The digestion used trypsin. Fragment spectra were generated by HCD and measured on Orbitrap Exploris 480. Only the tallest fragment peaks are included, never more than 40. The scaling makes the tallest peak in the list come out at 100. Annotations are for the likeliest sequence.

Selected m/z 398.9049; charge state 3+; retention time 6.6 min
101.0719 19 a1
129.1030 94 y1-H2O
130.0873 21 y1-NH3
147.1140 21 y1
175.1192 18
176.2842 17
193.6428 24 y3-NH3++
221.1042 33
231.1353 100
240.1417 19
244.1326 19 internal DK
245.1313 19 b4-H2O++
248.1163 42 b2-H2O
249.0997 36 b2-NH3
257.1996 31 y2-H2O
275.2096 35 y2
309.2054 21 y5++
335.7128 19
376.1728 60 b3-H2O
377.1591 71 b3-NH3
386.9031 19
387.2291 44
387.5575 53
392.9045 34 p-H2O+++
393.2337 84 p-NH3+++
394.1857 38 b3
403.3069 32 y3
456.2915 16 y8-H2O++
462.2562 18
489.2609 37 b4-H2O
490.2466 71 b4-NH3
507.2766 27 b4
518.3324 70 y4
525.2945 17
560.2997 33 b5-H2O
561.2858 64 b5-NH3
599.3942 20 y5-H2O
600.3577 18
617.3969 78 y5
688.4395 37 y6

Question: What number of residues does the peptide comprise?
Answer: Number of residues: 10.

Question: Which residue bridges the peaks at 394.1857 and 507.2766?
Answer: Peak-to-peak difference 113.0909; matches leucine or isoleucine (L/I), residue mass 113.0841.

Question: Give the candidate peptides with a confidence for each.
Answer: QHQIAVDKKK 99%